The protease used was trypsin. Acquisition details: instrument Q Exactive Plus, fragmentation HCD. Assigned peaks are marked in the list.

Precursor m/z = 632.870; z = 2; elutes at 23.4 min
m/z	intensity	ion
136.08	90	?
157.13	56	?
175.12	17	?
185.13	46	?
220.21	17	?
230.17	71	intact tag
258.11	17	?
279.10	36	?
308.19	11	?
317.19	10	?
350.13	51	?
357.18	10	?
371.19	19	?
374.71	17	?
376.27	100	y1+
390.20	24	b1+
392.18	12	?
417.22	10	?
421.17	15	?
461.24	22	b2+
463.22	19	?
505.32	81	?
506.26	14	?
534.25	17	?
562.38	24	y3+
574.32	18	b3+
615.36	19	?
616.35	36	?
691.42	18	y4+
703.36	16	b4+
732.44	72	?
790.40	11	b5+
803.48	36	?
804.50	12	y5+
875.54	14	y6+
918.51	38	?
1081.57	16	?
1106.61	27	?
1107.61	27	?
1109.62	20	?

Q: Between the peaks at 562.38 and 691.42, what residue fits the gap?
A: The residue mass of glutamate (E) is 129.04, which matches the gap of 129.04.

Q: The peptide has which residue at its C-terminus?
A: Lysine, K.

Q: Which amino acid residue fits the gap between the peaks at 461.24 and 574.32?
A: The step is 113.08; leucine or isoleucine (L/I) has residue mass 113.08 and matches it.

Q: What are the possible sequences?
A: (+229.16)-C(+57.02)AIESVK(+229.16)
How sure: 99%

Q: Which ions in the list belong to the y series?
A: y1, y3, y4, y5 and y6.

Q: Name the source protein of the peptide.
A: Transketolase (tkt, A0A6P1ZK50), residues 509 to 515.